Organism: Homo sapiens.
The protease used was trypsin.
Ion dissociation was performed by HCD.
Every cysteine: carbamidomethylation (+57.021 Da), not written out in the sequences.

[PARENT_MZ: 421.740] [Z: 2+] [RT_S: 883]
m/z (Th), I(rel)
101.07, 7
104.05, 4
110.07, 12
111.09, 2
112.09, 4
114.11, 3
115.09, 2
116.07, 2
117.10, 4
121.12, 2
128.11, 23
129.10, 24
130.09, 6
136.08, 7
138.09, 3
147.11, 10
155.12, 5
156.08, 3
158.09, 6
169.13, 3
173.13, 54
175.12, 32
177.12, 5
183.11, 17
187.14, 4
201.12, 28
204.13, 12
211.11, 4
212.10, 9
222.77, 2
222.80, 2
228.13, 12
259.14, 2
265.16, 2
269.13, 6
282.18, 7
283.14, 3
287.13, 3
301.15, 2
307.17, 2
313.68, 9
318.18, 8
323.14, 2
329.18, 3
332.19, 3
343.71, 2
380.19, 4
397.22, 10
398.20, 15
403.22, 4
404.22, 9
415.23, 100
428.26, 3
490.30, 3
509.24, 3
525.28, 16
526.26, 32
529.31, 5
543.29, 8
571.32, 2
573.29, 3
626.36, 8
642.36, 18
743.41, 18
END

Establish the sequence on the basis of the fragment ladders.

The precursor ion (m/z 421.740, charge 2+) has a neutral mass of 841.465 Da.

For the y series, read from the C-terminus and start from water plus a proton (19.018):
y1 147.11: +128.09 = K
y2 204.13: +57.02 = G
y3 318.18: +114.05 = N
y4 415.23: +97.05 = P
y5 543.29: +128.06 = Q
y6 642.36: +99.07 = V
y7 743.41: +101.05 = T
From the end of the y ladder to the whole peptide (MH+): 99.06 = V

With a calculated mass of 841.466 Da, VTVQPNGK is the matched peptide.

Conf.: 0.99
Peak identities: 101.07 imm Q, 129.10 y1-H2O, 130.09 y1-NH3, 147.11 y1, 173.13 a2, 183.11 b2-H2O, 201.12 b2, 204.13 y2, 212.10 int(PN), 228.13 int(VQ), 282.18 b3-H2O, 301.15 y3-NH3, 318.18 y3, 329.18 int(TVQ), 398.20 y4-NH3, 415.23 y4, 526.26 y5-NH3, 543.29 y5, 642.36 y6, 743.41 y7